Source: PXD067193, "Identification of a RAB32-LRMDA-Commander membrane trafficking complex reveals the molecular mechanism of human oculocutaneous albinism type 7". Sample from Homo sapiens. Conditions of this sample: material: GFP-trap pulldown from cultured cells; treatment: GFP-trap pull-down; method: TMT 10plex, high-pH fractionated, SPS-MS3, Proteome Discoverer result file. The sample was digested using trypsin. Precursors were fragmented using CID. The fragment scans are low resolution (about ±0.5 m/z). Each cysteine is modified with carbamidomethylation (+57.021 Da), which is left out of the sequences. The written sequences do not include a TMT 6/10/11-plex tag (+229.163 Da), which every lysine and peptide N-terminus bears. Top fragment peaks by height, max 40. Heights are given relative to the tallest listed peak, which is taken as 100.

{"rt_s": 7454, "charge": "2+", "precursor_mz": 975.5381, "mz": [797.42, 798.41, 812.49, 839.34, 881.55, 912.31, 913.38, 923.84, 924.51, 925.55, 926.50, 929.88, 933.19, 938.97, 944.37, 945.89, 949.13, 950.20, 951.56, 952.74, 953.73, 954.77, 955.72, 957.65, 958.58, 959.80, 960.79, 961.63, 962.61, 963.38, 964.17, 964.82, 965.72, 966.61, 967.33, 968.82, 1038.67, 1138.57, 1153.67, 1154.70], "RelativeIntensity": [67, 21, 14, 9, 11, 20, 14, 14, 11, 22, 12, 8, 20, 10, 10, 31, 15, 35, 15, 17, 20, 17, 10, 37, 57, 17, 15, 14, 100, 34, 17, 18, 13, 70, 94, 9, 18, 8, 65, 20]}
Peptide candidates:
1. LGNNALLLN[+0.9840]SVMSAFR (0.45)
2. anything else (0.55)
Fragment matches: y7 797.42, y7 13C 798.41, b6 812.49, b7 925.55, b7 13C 926.50, parent-H2O^2+ 966.61, b8 1038.67, y10 1138.57, b9 1153.67, b9 13C 1154.70